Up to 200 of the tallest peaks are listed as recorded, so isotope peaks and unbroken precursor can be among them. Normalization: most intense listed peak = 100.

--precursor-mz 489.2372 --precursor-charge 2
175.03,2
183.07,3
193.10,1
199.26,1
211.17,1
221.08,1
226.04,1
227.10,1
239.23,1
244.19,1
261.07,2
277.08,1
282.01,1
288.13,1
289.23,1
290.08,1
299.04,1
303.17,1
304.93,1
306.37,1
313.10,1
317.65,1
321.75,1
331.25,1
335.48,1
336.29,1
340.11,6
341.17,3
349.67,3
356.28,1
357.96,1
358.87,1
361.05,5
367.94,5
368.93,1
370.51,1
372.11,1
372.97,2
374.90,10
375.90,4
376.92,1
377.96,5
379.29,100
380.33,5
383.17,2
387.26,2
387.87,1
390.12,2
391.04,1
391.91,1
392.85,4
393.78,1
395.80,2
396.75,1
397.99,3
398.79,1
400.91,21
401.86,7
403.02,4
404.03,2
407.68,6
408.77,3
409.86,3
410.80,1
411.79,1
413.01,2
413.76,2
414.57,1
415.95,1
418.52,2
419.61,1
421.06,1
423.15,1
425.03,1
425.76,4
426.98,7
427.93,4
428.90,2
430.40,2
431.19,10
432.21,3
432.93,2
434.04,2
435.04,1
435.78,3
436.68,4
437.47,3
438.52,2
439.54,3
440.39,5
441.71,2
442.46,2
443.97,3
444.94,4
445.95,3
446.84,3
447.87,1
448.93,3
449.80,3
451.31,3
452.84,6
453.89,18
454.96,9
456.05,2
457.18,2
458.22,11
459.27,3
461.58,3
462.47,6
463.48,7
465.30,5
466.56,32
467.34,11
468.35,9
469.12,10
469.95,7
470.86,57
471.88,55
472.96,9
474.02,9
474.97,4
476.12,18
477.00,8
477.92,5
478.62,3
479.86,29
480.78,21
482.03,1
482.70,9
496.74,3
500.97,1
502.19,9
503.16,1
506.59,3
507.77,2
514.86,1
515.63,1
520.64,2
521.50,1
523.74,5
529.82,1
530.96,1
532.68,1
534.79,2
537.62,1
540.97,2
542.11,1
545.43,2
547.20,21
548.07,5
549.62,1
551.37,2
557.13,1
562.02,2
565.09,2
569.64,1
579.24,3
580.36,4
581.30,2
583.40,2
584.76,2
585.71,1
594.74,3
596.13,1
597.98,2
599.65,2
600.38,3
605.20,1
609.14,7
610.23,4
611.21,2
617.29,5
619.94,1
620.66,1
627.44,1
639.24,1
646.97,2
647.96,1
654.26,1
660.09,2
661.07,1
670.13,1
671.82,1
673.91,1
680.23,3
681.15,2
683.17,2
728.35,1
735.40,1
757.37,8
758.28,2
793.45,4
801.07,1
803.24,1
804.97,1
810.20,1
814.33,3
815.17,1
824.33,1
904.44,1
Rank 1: YGPLADADR 0.99
Modifications: none; Theoretical neutral mass: 976.4614 Da; Precursor error: -1.6 ppm; Explained intensity: 23%; Bonds covered: 6 of 8; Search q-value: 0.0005; Precursor neutral mass: 976.460 Da; Residues whose order the peaks leave open: P3-L4, A7-D8
Peak labels: 175.03 is y1, 361.05 is y3, 379.29 is y7^2, 431.19 is b4, 432.21 is b4+i, 458.22 is y4-H2O, 459.27 is y4-H2O+i, 476.12 is y4, 502.19 is b5, 503.16 is b5+i, 547.20 is y5, 548.07 is y5+i, 617.29 is b6, 757.37 is y7, 758.28 is y7+i, 814.33 is y8, 815.17 is y8+i

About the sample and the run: The specimen is from Pieris rapae rapae. Recorded for this sample: health: wild-caught adult male. Digestion of the proteins employed trypsin. The fragmentation method was CID, and the measurements were made on Orbitrap Fusion Lumos. Fragment masses are of low resolution, good to about 0.5 m/z.